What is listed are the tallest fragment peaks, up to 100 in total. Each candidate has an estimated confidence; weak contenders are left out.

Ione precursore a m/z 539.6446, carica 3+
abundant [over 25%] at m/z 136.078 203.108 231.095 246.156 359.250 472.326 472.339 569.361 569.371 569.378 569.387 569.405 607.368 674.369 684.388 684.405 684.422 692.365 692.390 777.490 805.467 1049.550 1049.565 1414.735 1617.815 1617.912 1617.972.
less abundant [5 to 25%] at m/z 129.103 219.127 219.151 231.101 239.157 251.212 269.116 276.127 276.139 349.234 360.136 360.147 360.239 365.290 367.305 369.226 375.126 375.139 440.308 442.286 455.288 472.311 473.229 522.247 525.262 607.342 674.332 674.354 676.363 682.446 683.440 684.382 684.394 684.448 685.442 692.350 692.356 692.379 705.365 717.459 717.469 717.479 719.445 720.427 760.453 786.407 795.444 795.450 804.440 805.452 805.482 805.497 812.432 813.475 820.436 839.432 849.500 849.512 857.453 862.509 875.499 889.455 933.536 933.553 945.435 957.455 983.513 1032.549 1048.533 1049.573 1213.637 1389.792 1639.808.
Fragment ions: y2 246.16; y3 359.25; y4-17 455.29; y4 472.33; y5 569.38; b7-18 674.37; y6 684.41; b7 692.38; y7-17 795.44; b8 805.45; y7 812.43; b9 933.54; b10 1048.53; y13-17 1389.79
Candidate: IPHSLSGLQDPIIAR
Confidence in the match: firm, 99%
Calculated monoisotopic mass: 1615.9046 Da
Error: +4.6 ppm
Explained intensity: 18%
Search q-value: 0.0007
Taxon: Homo sapiens
Observed mass: 1615.912 Da

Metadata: Biological source: Homo sapiens. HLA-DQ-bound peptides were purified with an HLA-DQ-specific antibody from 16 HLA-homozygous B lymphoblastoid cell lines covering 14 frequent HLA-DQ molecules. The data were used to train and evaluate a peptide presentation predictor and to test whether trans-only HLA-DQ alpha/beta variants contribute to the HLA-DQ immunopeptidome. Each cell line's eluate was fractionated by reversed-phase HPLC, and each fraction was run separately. Which protease was used? None; the peptides were measured undigested. Instrument = TripleTOF 5600.